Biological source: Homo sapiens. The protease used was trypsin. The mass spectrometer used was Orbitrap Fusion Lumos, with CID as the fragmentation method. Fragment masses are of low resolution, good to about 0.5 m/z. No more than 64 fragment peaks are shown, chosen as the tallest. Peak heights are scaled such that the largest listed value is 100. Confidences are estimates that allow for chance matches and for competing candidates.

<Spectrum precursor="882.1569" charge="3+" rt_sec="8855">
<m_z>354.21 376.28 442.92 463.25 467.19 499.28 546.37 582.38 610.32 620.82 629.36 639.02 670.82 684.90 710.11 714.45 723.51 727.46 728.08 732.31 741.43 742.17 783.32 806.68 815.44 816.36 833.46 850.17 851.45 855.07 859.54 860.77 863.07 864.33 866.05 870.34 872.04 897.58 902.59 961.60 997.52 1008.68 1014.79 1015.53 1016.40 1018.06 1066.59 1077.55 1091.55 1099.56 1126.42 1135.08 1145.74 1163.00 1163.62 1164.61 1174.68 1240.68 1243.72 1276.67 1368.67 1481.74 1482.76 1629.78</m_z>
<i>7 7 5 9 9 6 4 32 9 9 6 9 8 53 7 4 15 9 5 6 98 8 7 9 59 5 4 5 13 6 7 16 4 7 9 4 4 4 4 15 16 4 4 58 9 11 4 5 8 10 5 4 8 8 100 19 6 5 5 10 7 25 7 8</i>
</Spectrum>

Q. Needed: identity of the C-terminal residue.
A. K, that is, lysine.

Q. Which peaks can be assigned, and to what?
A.
376.28 y1+
463.25 y2+
610.32 y3+
723.51 y4+
851.45 y5+
1066.59 y7+
1163.62 y8+
582.38 y8++
1276.67 y9+
639.02 y9++
1629.78 y12+
872.04 y13++
714.45 b4+
902.59 b6+
1015.53 b7+
1240.68 b9+
620.82 b9++
1368.67 b10+
684.90 b10++
1481.74 b11+
741.43 b11++
897.58 b14++
961.60 b15++
1018.06 b16++
863.07 y13-H2O++
997.52 b7-H2O+
815.44 b5+ or y12++
1016.40 b7+ isotope
1164.61 y8+ isotope
1482.76 b11+ isotope

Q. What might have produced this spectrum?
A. (tmt)-FSHLTSLPQQLPSQQLM(ox)SK(tmt) (0.99)

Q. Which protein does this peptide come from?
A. La-related protein 1 (LARP1, Q6PKG0), residues 579 to 597.

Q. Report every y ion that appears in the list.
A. y1, y2, y3, y4, y5, y7, y8, y9, y12 and y13.

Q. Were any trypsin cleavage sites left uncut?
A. Zero missed sites.

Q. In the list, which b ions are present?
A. b4, b6, b7, b9, b10, b11, b14, b15 and b16.